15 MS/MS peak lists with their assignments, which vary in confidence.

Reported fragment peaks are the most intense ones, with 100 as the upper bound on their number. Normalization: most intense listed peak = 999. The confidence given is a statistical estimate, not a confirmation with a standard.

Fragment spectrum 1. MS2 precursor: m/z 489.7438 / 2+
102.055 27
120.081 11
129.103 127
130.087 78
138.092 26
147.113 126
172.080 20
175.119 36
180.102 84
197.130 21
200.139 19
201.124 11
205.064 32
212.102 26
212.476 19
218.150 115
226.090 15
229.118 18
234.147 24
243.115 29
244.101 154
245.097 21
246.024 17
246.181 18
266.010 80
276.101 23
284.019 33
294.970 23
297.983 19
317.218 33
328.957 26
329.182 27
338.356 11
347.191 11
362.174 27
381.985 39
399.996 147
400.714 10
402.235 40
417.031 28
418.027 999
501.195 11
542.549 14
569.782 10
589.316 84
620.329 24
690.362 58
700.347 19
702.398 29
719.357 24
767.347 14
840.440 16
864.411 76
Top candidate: [+42.0106]-M[+15.9949]SIEEIAK, probability 0.75 or none of these, probability 0.25
Peak identities: {"y1": 147.113, "y2": 218.150, "y5": 589.316, "y6": 702.398, "y1-H2O": 129.103, "y1-NH3": 130.087, "y2-H2O": 200.139, "y2-NH3": 201.124, "b4-H2O": 501.195, "a3": 362.174, "immonium E": 102.055}

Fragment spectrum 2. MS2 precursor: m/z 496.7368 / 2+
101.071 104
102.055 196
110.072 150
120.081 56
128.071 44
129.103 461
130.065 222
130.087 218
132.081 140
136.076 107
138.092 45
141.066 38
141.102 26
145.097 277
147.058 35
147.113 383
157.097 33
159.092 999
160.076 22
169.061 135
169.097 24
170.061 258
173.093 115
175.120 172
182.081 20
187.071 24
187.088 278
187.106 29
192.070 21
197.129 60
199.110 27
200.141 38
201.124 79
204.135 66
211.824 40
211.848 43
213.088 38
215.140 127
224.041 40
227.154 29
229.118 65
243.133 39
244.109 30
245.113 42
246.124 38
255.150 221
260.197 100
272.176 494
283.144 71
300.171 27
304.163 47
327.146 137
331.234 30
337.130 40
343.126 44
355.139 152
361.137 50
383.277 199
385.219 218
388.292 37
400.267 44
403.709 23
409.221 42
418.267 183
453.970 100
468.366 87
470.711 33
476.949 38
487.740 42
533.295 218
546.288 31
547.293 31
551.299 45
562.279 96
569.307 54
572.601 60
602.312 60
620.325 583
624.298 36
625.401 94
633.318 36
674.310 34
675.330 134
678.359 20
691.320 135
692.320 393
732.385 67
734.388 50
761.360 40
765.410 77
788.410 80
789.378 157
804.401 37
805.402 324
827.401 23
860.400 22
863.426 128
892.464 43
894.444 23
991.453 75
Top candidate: EGWSDSAIK, probability 0.99
Share of listed intensity explained: 38% | Bond coverage: 8 of 8 | Organism: Bacillus subtilis
Peak identities: {"y1": 147.113, "y2": 260.197, "y3": 331.234, "y4": 418.267, "y5": 533.295, "y6": 620.325, "y7 2+": 403.709, "y8": 863.426, "b2": 187.071, "y1-H2O": 129.103, "y1-NH3": 130.087, "y4-NH3 2+": 201.124, "y6-H2O": 602.312, "y7-NH3": 789.378, "b2-H2O": 169.061, "b3-H2O": 355.139, "a1": 102.055, "internal-SDSA": 361.137, "immonium W": 159.092}

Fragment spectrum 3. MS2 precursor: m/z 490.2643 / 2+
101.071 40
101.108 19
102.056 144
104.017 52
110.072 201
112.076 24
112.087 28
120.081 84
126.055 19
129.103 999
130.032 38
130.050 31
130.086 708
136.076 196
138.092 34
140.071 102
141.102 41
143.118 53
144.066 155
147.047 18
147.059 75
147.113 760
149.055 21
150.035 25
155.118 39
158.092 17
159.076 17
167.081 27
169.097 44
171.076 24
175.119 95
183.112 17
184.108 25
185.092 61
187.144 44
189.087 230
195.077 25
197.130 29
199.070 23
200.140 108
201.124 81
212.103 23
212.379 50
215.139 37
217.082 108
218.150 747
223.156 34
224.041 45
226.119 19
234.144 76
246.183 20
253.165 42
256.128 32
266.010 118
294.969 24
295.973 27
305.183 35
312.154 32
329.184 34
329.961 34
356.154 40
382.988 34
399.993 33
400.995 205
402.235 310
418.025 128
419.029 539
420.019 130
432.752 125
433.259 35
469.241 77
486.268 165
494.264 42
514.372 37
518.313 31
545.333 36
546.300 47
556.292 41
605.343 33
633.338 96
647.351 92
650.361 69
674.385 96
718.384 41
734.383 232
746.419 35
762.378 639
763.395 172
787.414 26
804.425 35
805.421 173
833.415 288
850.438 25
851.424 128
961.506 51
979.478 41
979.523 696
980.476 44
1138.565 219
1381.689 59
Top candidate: DTLRFEAK, probability 0.98
Share of listed intensity explained: 58% | Bond coverage: 7 of 7 | Organism: Bacillus subtilis
Peak identities: {"y1": 147.113, "y2": 218.150, "y4": 494.264, "y5": 650.361, "y7 2+": 432.752, "b2": 217.082, "b4": 486.268, "b5": 633.338, "b6": 762.378, "b7": 833.415, "y1-H2O": 129.103, "y1-NH3": 130.086, "y2-H2O": 200.140, "y2-NH3": 201.124, "y3-H2O": 329.184, "y6-NH3": 746.419, "b2-H2O": 199.070, "b3-H2O": 312.154, "b4-NH3": 469.241, "a2": 189.087, "a5": 605.343, "a6": 734.383, "a7": 805.421, "precursor": 979.523, "internal-TLRF": 518.313, "immonium K": 101.108, "immonium E": 102.056, "immonium R-NH3": 112.087, "immonium F": 120.081}

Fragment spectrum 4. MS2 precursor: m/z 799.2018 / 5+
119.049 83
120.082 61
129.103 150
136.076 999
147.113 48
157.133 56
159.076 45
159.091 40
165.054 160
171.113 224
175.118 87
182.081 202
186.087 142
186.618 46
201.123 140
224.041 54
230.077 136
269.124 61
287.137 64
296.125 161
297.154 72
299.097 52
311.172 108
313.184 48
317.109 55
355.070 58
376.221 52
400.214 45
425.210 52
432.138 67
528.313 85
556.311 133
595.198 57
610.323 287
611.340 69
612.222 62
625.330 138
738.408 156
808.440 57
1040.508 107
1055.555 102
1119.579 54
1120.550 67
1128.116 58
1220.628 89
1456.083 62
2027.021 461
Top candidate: no reliable match

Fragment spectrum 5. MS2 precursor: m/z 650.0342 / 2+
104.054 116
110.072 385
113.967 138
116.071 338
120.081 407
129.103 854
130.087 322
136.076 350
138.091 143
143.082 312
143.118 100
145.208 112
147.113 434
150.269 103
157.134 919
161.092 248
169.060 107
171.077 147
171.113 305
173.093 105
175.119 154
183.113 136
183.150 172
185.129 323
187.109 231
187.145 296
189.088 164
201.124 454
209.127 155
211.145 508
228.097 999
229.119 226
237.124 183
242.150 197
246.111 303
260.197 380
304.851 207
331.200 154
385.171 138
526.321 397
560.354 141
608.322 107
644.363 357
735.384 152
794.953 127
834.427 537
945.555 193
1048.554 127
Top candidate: no confident match

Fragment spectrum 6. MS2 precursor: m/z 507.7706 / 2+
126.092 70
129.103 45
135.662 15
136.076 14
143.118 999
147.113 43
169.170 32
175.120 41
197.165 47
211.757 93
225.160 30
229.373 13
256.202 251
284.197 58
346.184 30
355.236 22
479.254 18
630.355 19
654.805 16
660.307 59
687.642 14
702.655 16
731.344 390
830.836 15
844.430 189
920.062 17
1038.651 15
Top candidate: none found

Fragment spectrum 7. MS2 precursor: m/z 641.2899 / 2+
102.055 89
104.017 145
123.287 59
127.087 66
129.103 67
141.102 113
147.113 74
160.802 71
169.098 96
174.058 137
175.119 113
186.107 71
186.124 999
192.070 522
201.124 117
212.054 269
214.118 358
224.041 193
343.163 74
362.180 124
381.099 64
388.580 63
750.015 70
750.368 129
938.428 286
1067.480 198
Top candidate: no peptide assigned

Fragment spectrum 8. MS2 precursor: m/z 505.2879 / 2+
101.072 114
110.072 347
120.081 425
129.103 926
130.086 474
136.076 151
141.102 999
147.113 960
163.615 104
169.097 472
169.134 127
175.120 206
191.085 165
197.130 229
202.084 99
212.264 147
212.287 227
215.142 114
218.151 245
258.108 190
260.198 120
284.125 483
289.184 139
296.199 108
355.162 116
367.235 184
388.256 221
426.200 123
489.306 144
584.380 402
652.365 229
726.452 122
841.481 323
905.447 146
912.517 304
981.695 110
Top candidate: unidentified

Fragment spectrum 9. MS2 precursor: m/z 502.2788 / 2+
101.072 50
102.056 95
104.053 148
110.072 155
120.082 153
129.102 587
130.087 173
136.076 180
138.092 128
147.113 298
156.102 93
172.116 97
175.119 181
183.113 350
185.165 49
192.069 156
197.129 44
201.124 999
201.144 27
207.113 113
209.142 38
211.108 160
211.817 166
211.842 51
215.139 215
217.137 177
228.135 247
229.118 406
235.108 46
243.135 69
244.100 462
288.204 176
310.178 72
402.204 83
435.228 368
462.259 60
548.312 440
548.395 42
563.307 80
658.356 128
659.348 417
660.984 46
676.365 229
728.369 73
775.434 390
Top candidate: no reliable match

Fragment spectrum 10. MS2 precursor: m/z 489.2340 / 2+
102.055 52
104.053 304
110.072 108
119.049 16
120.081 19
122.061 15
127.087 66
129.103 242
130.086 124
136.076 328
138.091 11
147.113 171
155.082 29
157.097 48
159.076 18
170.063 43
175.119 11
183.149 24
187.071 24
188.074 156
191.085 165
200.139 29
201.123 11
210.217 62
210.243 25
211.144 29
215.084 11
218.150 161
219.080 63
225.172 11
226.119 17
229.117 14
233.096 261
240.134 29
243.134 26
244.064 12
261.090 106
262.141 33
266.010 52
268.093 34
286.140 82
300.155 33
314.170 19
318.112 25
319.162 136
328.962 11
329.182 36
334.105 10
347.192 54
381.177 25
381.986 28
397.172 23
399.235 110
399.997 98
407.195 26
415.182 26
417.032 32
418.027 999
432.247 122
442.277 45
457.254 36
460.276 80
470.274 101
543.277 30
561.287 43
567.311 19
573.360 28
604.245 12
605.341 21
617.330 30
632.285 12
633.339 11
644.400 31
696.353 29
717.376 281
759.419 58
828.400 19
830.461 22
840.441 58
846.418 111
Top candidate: unknown

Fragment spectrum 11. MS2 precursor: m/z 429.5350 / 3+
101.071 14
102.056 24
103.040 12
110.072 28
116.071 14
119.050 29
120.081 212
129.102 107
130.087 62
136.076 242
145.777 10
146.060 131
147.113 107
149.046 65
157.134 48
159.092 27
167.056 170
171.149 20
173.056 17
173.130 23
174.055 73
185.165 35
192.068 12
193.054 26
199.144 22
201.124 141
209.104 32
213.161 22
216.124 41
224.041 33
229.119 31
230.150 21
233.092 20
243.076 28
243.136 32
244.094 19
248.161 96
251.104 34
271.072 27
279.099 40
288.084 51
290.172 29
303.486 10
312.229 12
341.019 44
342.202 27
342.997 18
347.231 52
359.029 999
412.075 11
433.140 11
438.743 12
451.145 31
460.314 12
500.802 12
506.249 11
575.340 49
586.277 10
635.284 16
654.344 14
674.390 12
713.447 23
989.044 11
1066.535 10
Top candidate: [+42.0106]-MISSSNYDVTK, probability 0.50 or none of these, probability 0.50
Peak identities: {"y1": 147.113, "y2": 248.161, "y3": 347.231, "b1": 174.055, "y1-H2O": 129.102, "y1-NH3": 130.087, "y2-H2O": 230.150, "y2-NH3 2+": 116.071, "immonium Y": 136.076}

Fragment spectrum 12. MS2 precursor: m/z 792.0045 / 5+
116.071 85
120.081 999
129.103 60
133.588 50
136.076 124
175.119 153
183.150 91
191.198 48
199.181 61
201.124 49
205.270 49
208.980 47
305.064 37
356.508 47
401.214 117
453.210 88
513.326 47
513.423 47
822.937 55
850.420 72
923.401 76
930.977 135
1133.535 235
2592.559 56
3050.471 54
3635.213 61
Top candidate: none found

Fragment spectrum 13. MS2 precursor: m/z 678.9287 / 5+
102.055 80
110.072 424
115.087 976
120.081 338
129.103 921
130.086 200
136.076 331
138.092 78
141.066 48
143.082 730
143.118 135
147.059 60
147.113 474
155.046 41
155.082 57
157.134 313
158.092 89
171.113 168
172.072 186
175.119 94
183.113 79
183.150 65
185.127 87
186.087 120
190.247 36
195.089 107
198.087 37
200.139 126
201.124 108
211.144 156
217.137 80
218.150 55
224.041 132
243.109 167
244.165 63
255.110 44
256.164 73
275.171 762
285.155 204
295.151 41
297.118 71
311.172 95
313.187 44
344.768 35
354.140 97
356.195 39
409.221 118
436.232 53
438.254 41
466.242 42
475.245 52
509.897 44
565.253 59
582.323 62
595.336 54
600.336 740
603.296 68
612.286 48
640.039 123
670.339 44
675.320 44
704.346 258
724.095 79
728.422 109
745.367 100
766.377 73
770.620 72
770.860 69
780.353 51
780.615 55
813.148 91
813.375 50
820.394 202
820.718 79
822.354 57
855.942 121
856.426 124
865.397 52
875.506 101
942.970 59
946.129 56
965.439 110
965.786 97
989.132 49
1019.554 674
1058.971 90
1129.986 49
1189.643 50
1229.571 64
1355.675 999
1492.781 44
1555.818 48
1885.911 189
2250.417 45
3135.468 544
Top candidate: unassigned

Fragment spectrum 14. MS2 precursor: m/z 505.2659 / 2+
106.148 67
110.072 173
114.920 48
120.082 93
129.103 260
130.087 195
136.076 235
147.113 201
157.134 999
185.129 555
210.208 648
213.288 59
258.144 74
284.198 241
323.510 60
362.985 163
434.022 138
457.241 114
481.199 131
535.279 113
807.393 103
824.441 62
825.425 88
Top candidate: unidentified

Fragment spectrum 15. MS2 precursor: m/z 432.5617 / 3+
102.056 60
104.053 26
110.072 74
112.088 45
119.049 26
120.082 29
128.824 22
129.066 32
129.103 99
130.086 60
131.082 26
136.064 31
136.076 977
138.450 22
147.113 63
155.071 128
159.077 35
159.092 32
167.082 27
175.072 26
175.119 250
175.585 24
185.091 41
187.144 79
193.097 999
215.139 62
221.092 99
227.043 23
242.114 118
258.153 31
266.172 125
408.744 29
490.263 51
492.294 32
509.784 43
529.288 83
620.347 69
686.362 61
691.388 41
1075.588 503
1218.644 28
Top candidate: unknown

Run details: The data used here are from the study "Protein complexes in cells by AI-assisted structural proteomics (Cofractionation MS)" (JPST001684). This one is from Bacillus subtilis subsp. subtilis str. 168. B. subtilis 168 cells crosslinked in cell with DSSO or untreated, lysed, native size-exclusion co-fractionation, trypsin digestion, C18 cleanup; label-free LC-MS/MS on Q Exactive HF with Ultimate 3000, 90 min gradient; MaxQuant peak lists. Peptides were generated by digestion with trypsin.